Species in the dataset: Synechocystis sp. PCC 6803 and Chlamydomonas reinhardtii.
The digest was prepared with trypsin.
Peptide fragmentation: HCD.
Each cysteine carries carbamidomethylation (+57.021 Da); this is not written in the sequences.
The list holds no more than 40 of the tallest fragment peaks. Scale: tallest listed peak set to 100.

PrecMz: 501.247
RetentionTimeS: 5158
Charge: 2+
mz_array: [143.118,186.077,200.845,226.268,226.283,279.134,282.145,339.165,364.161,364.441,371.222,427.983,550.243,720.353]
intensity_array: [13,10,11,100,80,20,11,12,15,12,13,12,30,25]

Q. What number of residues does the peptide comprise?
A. Length: 9 residues.

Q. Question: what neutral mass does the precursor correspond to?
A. Mass (neutral) 1000.479 Da, computed as (m/z − 1.00728) × 2.

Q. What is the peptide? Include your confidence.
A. {"[Gln->pyro-Glu]-QAVGIWGCK": "secure, 99%"}

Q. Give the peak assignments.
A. b3 = 282.145; b4 = 339.165; y3 = 364.161; y4 = 550.243; y6 = 720.353

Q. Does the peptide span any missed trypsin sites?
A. Missed sites: 0.

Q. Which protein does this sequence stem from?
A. Uncharacterized protein (CHLRE_06g257150v5, A8HY08, Chlamydomonas reinhardtii), residues 50 to 58.

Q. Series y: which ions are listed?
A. y3, y4 and y6.

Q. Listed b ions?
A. b3 and b4.